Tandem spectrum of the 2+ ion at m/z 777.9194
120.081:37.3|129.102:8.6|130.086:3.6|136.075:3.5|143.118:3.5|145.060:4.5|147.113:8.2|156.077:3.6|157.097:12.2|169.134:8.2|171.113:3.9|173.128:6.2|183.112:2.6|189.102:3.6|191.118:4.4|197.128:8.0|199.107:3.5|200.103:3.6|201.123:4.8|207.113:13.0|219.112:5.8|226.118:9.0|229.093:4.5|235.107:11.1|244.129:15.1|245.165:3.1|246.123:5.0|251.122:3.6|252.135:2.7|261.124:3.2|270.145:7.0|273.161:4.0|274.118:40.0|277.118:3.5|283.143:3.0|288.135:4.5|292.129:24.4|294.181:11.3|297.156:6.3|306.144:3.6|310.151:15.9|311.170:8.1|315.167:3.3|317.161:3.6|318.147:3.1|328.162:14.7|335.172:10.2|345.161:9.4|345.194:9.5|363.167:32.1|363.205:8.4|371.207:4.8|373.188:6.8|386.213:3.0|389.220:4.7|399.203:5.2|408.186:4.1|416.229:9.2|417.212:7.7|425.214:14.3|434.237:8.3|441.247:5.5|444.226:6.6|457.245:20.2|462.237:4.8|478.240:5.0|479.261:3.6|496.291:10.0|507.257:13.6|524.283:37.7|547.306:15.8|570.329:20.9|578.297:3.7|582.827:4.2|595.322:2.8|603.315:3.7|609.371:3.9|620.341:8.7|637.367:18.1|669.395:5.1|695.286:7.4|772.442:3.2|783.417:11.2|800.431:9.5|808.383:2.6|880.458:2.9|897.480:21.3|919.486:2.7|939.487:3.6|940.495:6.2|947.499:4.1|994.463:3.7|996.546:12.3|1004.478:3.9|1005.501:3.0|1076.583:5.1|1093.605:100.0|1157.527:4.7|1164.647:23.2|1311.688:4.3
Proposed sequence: VGSFAPVNNVLYFK
P(correct): 50%
Lower-ranked matches: VGSFAPVNNVIYFK, 50%
Assigned peaks (first sequence): y1 +K (147.113), y2 +F (294.181), y3 +Y (457.245), y4 +L (570.329), y5 +V (669.395), y7 +NN (897.480), y8 +V (996.546), y9 +P (1093.605), y9++ (547.306), y10 +A (1164.647), y10++ (582.827), b2 +VG (157.097), b3 +S (244.129), b5 +FA (462.237), y1-NH3 (130.086), y7-NH3 (880.458), y9-NH3 (1076.583), b3-H2O (226.118), b4-H2O (373.188), b5-H2O (444.226), a2 (129.102), a5 (434.237), int(GSF-H2O) (274.118), int(SFA-H2O) (288.135), int(GSF) (292.129), int(SFA) (306.144), int(PVN) (311.170), int(VNN) (328.162), int(GSFA) (363.167), int(PVNN) (425.214), int(NNVL) (441.247), int(PVNNV) (524.283), int(PVNNVL) (637.367), immonium F (120.081), immonium Y (136.075)

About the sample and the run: Protease: trypsin. Note that the data were acquired on Q Exactive HF with HCD fragmentation.